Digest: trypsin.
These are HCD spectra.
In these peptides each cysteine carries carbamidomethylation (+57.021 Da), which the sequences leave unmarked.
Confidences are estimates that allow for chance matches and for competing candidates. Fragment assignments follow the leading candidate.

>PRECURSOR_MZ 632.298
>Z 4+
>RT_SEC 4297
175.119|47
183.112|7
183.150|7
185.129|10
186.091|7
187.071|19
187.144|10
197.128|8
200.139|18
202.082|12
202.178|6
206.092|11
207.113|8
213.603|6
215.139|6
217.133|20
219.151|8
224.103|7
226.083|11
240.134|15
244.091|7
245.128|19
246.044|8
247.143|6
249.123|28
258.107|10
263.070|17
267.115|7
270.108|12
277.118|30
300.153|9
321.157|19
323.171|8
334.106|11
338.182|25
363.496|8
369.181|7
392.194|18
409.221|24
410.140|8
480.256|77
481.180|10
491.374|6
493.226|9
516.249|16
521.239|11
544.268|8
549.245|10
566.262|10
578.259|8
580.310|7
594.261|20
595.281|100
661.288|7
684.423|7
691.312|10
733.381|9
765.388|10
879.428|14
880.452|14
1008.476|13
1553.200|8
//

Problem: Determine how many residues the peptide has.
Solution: Residues: 22.

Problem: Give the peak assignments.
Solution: 595.281 y5+, 480.256 y4+, 175.119 y1+, 277.118 FE internal, 249.123 FE-CO internal, 338.182 y2+, 409.221 y3+, 594.261 b5+, 217.133 FP-CO internal, 245.128 FP internal, 321.157 y2-NH3+, 187.071 AD internal, 392.194 y3-NH3+, 263.070 DM(ox) internal, 879.428 y8+, 1008.476 y9+, 226.083 EN-H2O internal, 521.239 PFFE internal, 334.106 ADM(ox) internal, 258.107 DAA internal, 691.312 b6+, 566.262 a5+, 765.388 y7+, 185.129 b2+, 300.153 b3+, 578.259 y5-NH3+, 410.140 DM(ox)F internal, 219.151 VF-CO internal, 244.091 EN internal, 247.143 VF internal

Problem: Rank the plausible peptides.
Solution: IADM(ox)FPFFEGTVFENGIDAAYR, 99%

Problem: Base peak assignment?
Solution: Ion y5+ is the peak at m/z 595.281: the last 5 residues (DAAYR), charge 1+.

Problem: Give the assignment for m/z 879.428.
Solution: m/z 879.428, ion y8+, the last 8 residues (NGIDAAYR), charge 1+.

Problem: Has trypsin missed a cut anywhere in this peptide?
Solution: No.